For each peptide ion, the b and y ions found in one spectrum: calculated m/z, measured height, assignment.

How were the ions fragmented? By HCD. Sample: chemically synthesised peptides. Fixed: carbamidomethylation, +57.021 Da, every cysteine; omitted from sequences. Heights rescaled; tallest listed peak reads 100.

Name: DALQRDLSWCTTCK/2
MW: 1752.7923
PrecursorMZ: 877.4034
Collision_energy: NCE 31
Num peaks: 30
147.113 24 y1
187.071 7 b2
300.155 7 b3
307.143 93 y2
408.191 48 y3
428.214 2 b4
450.233 2 b8(2+)
509.239 40 y4
543.272 3 b9(2+)
584.315 13 b5
623.288 3 b10(2+)
663.800 2 y10(2+)
669.269 44 y5
699.342 29 b6
724.335 1 b12(2+)
727.829 7 y11(2+)
812.426 32 b7
819.890 100 y13(2+)
855.349 32 y6
899.458 42 b8
942.381 25 y7
1055.465 16 y8
1085.537 60 b9
1170.492 10 y9
1245.568 28 b10
1326.593 3 y10
1346.616 20 b11
1447.663 32 b12
1454.651 2 y11
1607.694 11 b13

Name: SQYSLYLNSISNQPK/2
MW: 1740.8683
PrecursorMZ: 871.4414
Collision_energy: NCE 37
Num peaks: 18
147.113 5 y1
216.098 100 b2
244.166 39 y2
372.224 5 y3
379.161 15 b3
466.193 5 b4
486.267 11 y4
573.299 35 y5
579.277 2 b5
686.383 9 y6
742.341 2 b6
773.415 15 y7
887.458 22 y8
1000.542 18 y9
1163.605 17 y10
1276.690 4 y11
1363.722 6 y12
1526.785 2 y13

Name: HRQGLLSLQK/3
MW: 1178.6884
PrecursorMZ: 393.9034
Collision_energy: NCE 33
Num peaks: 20
147.113 38 y1
147.587 6 b2(2+)
211.617 7 b3(2+)
240.127 44 b4(2+)
275.171 13 y2
294.167 16 b2
296.669 53 b5(2+)
353.211 63 b6(2+)
396.727 100 b7(2+)
422.226 3 b3
453.269 9 b8(2+)
475.287 24 y4
479.247 32 b4
517.299 1 b9(2+)
521.822 3 y9(2+)
588.372 11 y5
592.331 63 b5
705.415 23 b6
792.448 40 b7
905.532 9 b8